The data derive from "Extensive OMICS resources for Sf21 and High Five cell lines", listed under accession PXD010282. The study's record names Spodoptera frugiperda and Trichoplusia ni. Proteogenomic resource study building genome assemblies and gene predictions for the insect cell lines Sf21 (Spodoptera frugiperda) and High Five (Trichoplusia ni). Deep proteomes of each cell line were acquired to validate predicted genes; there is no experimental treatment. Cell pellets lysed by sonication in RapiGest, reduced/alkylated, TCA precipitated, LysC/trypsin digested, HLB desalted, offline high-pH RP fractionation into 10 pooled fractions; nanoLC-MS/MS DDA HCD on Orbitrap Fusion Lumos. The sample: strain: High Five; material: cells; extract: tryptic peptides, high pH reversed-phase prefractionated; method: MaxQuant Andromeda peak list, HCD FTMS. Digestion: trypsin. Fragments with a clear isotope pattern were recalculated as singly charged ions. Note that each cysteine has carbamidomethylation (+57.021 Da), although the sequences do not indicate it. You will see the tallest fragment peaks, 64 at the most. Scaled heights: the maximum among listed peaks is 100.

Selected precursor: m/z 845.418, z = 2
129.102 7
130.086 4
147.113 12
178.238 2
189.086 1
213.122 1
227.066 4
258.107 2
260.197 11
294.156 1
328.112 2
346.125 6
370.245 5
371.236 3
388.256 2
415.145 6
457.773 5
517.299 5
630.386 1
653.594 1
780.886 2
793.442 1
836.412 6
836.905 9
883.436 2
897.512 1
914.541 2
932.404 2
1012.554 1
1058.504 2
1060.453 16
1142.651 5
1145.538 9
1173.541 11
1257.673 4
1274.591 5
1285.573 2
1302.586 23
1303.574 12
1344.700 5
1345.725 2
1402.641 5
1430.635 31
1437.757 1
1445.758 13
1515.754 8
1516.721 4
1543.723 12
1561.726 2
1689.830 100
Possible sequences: {"(ac)-SDTSDLDRQIEQLK": "confident, 99%"}
Bonds covered: 12 of 13; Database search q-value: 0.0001; Measured neutral mass: 1688.821 Da
Fragment annotation: 1689.83 -> precursor; 1430.64 -> b12; 1302.59 -> b11; 1060.45 -> b9; 1445.76 -> y12; 147.11 -> y1; 1543.72 -> b13; 260.20 -> y2; 1173.54 -> b10; 1145.54 -> a10; 836.91 -> precursor-NH3++; 129.10 -> y1-H2O; 836.41 -> precursor-H2O++; 346.13 -> b3; 415.15 -> b4-H2O; 517.30 -> y4; 1142.65 -> y9; 370.25 -> y3-H2O; 1274.59 -> a11; 1344.70 -> y11; 1402.64 -> a12; 457.77 -> y7++; 130.09 -> y1-NH3; 227.07 -> b2-H2O; 1257.67 -> y10; 932.40 -> b8; 328.11 -> b3-H2O; 914.54 -> y7; 388.26 -> y3; 258.11 -> internal EQ; 780.89 -> y13++; 1285.57 -> b11-NH3; 189.09 -> internal TS; 1012.55 -> y8-NH3; 897.51 -> y7-NH3; 630.39 -> y5